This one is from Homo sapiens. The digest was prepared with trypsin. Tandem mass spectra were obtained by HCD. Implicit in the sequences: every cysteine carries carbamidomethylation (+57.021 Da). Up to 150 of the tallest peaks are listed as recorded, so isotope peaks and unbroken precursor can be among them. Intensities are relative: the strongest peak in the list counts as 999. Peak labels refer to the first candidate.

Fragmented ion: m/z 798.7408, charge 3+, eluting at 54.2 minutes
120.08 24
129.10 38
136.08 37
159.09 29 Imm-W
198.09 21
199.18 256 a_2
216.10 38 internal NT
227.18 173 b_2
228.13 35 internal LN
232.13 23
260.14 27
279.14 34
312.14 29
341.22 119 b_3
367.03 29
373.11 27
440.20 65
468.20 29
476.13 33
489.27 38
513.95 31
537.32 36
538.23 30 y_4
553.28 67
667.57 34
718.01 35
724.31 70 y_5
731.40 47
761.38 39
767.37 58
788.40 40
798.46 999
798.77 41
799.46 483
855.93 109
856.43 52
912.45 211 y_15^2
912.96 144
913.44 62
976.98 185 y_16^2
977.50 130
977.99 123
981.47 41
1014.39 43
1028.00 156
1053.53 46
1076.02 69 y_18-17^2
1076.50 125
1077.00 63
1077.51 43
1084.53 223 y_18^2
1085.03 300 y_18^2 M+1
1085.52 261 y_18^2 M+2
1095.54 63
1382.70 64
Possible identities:
1. ILNTENTQVSSIIEKWSM[+15.9949]ER, probability 90%
Chemical formula: C102H168N28O36S
Intensity explained: 36%
Backbone bonds with an ion: 6 of 19
Protein match: Glutamate receptor ionotropic, kainate 2 (GRIK2, Q13002)